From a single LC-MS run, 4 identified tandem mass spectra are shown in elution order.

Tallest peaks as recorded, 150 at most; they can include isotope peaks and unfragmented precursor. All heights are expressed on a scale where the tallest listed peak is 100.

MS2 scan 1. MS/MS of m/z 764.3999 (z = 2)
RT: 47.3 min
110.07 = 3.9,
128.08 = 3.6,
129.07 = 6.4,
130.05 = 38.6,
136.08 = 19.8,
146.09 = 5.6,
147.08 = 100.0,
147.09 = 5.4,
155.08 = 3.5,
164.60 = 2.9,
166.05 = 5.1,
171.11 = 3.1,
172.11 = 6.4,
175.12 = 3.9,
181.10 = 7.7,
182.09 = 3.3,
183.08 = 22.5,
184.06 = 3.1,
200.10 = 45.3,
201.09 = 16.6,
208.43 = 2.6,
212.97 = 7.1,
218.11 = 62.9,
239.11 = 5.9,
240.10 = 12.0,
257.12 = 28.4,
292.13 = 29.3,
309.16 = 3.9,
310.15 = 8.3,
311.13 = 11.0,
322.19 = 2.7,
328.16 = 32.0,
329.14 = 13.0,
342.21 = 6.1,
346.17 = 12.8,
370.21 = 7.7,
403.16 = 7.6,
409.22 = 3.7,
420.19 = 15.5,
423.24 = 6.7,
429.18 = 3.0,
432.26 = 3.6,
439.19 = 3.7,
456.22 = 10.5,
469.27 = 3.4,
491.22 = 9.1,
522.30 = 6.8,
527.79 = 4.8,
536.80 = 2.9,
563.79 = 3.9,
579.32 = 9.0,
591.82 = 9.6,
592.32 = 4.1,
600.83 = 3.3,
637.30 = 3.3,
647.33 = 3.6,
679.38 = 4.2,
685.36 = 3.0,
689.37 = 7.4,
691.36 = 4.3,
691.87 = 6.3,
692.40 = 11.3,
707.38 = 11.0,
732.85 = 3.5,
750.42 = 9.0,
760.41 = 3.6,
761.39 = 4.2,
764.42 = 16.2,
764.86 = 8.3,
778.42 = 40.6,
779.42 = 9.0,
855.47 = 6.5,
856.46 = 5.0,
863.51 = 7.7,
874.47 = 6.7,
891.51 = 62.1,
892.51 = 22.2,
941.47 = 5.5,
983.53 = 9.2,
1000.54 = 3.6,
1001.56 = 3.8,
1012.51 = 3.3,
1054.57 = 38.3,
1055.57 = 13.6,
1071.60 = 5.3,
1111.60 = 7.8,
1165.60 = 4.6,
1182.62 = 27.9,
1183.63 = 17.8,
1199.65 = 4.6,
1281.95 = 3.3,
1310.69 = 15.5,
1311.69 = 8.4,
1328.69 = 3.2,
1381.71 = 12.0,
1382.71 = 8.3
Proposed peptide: AQGLVTHAIYQQAQ
Estimated probability: 0.99
Mods: none
Monoisotopic mass: 1526.7841 Da
Matched intensity: 80%
Cleavages seen: 11 of 13
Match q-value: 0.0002
Labelled peaks:
- imm. H, 110.07
- y_1-H2O, 129.07
- y_1-NH3, 130.05
- imm. Y, 136.08
- y_1, 147.08
- internal GL, 171.11
- a_2, 172.11
- b_2-H2O, 182.09
- b_2-NH3, 183.08
- b_2, 200.10
- y_2-NH3, 201.09
- y_2, 218.11
- b_3-H2O, 239.11
- b_3-NH3, 240.10
- b_3, 257.12
- internal YQ, 292.13
- internal THA, 310.15
- internal HAI, 322.19
- y_3-H2O, 328.16
- y_3-NH3, 329.14
- a_4, 342.21
- y_3, 346.17
- b_4, 370.21
- internal VTHA, 409.22
- internal YQQ, 420.19
- internal THAI, 423.24
- y_4-H2O, 456.22
- b_5, 469.27
- internal YQQA, 491.22
- b_10++, 527.79
- b_11++, 591.82
- b_11++ 13C, 592.32
- y_5, 637.30
- b_12-NH3++, 647.33
- b_7-H2O, 689.37
- b_13++, 691.36
- b_7, 707.38
- a_8, 750.42
- b_8-H2O, 760.41
- b_8-NH3, 761.39
- b_8, 778.42
- b_8 13C, 779.42
- a_9, 863.51
- b_9-NH3, 874.47
- b_9, 891.51
- b_9 13C, 892.51
- b_10, 1054.57
- b_10 13C, 1055.57
- b_11-NH3, 1165.60
- b_11, 1182.62
- b_11 13C, 1183.63
- b_12, 1310.69
- b_12 13C, 1311.69
- y_12, 1328.69
- b_13, 1381.71
- b_13 13C, 1382.71

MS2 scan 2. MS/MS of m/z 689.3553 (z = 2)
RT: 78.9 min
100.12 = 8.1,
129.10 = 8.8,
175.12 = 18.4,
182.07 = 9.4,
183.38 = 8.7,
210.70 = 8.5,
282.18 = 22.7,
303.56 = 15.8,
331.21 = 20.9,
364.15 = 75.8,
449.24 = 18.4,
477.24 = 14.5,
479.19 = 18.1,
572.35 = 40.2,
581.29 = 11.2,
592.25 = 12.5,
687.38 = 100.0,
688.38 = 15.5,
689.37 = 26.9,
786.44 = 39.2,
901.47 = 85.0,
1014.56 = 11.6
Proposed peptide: IC(triox)VLDVDLQGVR
Estimated probability: 0.85
Mods: trioxidation on C2
Monoisotopic mass: 1376.6970 Da
Matched intensity: 74%
Cleavages seen: 7 of 11
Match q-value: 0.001
From protein: Guanylate kinase (GUK1, P46195)
Organism: Bos taurus
Labelled peaks:
- y_1, 175.12
- y_3, 331.21
- b_3, 364.15
- a_4, 449.24
- b_4, 477.24
- y_5, 572.35
- y_6, 687.38
- y_6 13C, 688.38
- y_7, 786.44
- y_8, 901.47
- y_9, 1014.56

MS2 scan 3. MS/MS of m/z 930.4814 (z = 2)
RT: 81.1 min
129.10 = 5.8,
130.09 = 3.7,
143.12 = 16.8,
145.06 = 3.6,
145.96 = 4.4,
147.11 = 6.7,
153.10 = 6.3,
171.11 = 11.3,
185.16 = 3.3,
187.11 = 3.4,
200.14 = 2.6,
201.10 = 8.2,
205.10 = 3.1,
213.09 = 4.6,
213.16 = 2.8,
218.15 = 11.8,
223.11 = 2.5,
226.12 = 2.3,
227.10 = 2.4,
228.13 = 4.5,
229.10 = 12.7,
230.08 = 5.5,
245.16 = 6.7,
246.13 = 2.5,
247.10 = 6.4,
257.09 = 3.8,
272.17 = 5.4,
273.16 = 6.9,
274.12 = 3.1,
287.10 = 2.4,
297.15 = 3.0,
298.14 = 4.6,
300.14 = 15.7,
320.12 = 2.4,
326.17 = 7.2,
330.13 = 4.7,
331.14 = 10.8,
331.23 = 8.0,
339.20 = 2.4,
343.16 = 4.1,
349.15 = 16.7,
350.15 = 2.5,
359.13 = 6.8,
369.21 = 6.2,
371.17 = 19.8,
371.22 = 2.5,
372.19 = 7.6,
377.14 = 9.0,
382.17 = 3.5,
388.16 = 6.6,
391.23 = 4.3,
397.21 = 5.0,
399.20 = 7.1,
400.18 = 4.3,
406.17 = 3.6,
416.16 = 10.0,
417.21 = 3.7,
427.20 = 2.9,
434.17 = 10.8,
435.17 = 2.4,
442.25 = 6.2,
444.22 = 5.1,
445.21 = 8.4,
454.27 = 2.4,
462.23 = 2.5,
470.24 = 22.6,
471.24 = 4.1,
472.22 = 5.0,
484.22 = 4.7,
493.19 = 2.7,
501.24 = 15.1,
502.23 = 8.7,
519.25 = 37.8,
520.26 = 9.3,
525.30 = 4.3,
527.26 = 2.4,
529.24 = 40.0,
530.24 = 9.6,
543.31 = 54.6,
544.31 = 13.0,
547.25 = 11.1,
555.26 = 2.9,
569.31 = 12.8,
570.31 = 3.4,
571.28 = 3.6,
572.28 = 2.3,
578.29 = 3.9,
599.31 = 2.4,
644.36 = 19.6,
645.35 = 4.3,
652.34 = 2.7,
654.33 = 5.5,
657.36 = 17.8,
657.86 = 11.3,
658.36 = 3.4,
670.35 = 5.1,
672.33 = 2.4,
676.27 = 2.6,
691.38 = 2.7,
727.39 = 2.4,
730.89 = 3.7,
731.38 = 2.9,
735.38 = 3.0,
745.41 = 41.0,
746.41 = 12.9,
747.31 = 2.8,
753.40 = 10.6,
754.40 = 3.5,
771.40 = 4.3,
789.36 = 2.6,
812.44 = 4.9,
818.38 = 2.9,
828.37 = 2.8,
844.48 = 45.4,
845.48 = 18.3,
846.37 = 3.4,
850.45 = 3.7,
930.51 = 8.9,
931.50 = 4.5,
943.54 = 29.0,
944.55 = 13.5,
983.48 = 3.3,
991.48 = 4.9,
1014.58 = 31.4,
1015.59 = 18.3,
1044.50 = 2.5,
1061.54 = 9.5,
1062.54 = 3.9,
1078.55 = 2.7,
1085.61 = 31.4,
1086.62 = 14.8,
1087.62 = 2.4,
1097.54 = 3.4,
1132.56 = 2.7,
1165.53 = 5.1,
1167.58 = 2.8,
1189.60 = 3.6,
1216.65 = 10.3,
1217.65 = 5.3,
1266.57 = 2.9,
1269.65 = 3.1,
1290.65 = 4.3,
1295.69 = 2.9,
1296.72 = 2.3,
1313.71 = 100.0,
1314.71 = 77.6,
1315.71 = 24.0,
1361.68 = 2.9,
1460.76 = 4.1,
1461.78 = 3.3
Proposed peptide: GIGN(deam)GFPMAAVVTTPDIAK
Estimated probability: 0.99
Mods: deamidation on N4
Monoisotopic mass: 1858.9499 Da
Matched intensity: 71%
Cleavages seen: 16 of 18
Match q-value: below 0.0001
From protein: Alanine--glyoxylate aminotransferase 2, mitochondrial (AGXT2, Q17QF0)
Organism: Bos taurus
Labelled peaks:
- y_1-H2O, 129.10
- y_1-NH3, 130.09
- a_2, 143.12
- y_1, 147.11
- b_2-H2O, 153.10
- b_2, 171.11
- a_3, 200.14
- internal PM-CO, 201.10
- internal GF, 205.10
- internal PD, 213.09
- y_2, 218.15
- b_3, 228.13
- internal PM, 229.10
- internal GN(deam)G, 230.08
- internal MAA, 274.12
- internal PMA, 300.14
- internal N(deam)GF, 320.12
- internal PDI, 326.17
- y_3, 331.23
- b_4, 343.16
- internal PMAA, 371.17
- a_5, 372.19
- internal GN(deam)GF, 377.14
- b_5-H2O, 382.17
- internal PDIA, 397.21
- b_5, 400.18
- internal PMAAV, 470.24
- internal PMAAV 13C, 471.24
- a_6, 519.25
- a_6 13C, 520.26
- y_5-H2O, 525.30
- b_6-H2O, 529.24
- b_6-H2O 13C, 530.24
- y_5, 543.31
- y_5 13C, 544.31
- b_6, 547.25
- internal PMAAVV, 569.31
- y_6, 644.36
- y_13++, 657.36
- y_13++ 13C, 657.86
- y_13++ 13C2, 658.36
- y_7-H2O, 727.39
- y_14++, 730.89
- y_7, 745.41
- y_7 13C, 746.41
- a_9, 818.38
- b_9-H2O, 828.37
- y_8, 844.48
- y_8 13C, 845.48
- b_9, 846.37
- y_9, 943.54
- y_9 13C, 944.55
- y_10, 1014.58
- y_10 13C, 1015.59
- y_11, 1085.61
- y_11 13C, 1086.62
- y_11 13C2, 1087.62
- b_12-H2O, 1097.54
- y_12, 1216.65
- y_12 13C, 1217.65
- y_13-H2O, 1295.69
- y_13, 1313.71
- y_13 13C, 1314.71
- y_13 13C2, 1315.71

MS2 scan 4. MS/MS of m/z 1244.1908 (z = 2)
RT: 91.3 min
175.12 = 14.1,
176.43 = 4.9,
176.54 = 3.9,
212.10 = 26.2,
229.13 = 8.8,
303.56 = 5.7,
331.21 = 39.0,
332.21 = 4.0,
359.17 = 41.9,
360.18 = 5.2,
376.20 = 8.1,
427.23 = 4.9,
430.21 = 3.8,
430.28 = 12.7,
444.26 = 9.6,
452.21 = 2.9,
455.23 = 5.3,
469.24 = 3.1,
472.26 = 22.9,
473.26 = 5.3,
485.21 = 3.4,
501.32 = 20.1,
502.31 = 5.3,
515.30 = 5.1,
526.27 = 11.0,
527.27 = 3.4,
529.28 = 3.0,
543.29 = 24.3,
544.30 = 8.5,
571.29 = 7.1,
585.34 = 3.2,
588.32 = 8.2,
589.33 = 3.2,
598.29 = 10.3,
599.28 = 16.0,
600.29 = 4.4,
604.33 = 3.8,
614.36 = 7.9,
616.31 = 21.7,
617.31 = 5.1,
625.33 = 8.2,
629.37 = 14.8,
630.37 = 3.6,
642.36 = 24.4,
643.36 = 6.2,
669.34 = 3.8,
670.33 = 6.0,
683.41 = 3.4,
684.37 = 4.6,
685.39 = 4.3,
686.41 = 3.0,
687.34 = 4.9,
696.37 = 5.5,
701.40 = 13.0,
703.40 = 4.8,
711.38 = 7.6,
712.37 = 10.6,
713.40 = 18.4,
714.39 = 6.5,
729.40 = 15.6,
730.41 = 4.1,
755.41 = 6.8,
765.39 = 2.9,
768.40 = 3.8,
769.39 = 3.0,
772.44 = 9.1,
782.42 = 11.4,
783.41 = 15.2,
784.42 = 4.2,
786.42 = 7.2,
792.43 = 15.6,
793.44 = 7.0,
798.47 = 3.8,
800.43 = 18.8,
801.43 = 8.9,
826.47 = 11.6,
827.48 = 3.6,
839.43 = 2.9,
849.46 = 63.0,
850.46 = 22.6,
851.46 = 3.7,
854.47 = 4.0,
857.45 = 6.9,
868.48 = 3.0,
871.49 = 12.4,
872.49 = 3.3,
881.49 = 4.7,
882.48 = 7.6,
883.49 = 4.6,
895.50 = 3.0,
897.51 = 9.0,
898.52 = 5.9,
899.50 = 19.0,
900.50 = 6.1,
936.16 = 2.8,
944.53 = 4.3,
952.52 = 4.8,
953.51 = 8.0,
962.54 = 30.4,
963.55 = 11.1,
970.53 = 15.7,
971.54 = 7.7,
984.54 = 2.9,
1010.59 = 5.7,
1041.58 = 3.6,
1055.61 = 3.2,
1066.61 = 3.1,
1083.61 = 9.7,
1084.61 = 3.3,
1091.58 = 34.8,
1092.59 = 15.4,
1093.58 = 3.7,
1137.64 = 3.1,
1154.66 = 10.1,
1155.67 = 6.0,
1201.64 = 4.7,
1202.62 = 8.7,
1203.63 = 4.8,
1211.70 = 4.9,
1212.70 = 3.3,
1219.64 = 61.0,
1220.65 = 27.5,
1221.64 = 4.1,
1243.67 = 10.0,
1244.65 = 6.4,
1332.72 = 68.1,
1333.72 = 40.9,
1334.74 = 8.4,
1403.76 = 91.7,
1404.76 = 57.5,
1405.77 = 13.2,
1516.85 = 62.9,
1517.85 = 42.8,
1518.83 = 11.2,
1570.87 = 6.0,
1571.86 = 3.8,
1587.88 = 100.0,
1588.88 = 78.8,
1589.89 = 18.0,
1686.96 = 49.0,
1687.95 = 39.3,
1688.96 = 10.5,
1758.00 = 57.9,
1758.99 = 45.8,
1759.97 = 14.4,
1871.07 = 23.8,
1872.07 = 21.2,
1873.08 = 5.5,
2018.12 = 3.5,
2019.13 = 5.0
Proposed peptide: SGLPNFLAVALALQELGYQAVGVR selected as M+1
Estimated probability: 0.99
Mods: none
Monoisotopic mass: 2485.3693 Da
Matched intensity: 82%
Cleavages seen: 19 of 23
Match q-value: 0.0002
Labelled peaks:
- y_1, 175.12
- internal PN, 212.10
- y_3, 331.21
- y_3 13C, 332.21
- internal PNF, 359.17
- internal PNF 13C, 360.18
- y_4, 430.28
- b_5-NH3, 452.21
- b_5, 469.24
- internal LPNF, 472.26
- internal LPNF 13C, 473.26
- y_5, 501.32
- internal PNFLA, 543.29
- internal PNFLA 13C, 544.30
- a_6, 588.32
- b_6-H2O, 598.29
- b_6-NH3, 599.28
- b_6-NH3 13C, 600.29
- b_6, 616.31
- b_6 13C, 617.31
- y_6, 629.37
- internal PNFLAV, 642.36
- internal PNFLAV 13C, 643.36
- a_7, 701.40
- b_7-H2O, 711.38
- b_7-NH3, 712.37
- b_7, 729.40
- a_8, 772.44
- b_8-H2O, 782.42
- b_8-NH3, 783.41
- b_8-NH3 13C, 784.42
- y_7, 792.43
- y_7 13C, 793.44
- b_8, 800.43
- b_8 13C, 801.43
- y_8, 849.46
- y_8 13C, 850.46
- y_8 13C2, 851.46
- b_9-H2O, 881.49
- b_9-NH3, 882.48
- b_9, 899.50
- b_9 13C, 900.50
- b_10-H2O, 952.52
- b_10-NH3, 953.51
- y_9, 962.54
- y_9 13C, 963.55
- b_10, 970.53
- b_10 13C, 971.54
- y_20++, 1066.61
- b_11, 1083.61
- b_11 13C, 1084.61
- y_10, 1091.58
- y_10 13C, 1092.59
- b_12-NH3, 1137.64
- b_12, 1154.66
- b_12 13C, 1155.67
- y_11-H2O, 1201.64
- y_11-NH3, 1202.62
- y_11-NH3 13C, 1203.63
- y_11, 1219.64
- y_11 13C, 1220.65
- y_12, 1332.72
- y_12 13C, 1333.72
- y_12 13C2, 1334.74
- y_13, 1403.76
- y_13 13C, 1404.76
- y_13 13C2, 1405.77
- y_14, 1516.85
- y_14 13C, 1517.85
- y_15-NH3, 1570.87
- y_15-NH3 13C, 1571.86
- y_15, 1587.88
- y_15 13C, 1588.88
- y_15 13C2, 1589.89
- y_16, 1686.96
- y_16 13C, 1687.95
- y_16 13C2, 1688.96
- y_17, 1758.00
- y_17 13C, 1758.99
- y_18, 1871.07
- y_18 13C, 1872.07
- y_18 13C2, 1873.08
- y_19, 2018.12
- y_19 13C, 2019.13

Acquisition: Sample source (organism): Bos taurus. Recorded for this sample: strain: German Holstein; material: kidney cortex and medulla; medium: total mixed ration, 15% crude protein. Protease used: trypsin. Measurements were performed with Q Exactive HF as the instrument.